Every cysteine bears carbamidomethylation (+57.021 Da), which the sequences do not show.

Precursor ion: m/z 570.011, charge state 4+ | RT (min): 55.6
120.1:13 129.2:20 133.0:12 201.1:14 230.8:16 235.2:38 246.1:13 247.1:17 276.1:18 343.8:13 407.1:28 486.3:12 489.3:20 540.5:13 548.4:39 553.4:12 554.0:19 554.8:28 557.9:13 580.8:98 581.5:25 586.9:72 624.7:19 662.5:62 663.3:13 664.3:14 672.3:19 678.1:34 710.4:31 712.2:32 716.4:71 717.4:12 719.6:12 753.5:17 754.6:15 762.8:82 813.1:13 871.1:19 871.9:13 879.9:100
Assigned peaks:
- 230.8: y3^2
- 489.3: y8^2
- 662.5: y12^2
- 712.2: y13^2
- 762.8: y14^2
- 879.9: y16^2
- 586.9: y16^3
- 678.1: y18^3
- 716.4: y19^3
- 247.1: b2
- 407.1: b3
- 753.5: y14-H2O^2
- 624.7: y17^3 or y11-H2O^2
Proposed sequence: MDCLPHTVGGMTGMTLDERR
Confidence: 0.99
Modified residues: only the fixed ones | Chemical formula: C91H153N29O31S4 | Share of listed intensity explained: 50% | Residues whose order the peaks leave open: P5-H6, G9-T12, G13-D17, E18-R20

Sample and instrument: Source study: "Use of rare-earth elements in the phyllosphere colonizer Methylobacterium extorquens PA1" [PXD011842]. The sample material stems from Methylorubrum extorquens PA1. The sample: strain: PA1; material: bacterial cells. The sample was digested using trypsin. Spectra were recorded on Orbitrap Fusion using HCD fragmentation. Fragment masses are of low resolution, good to about 0.5 m/z.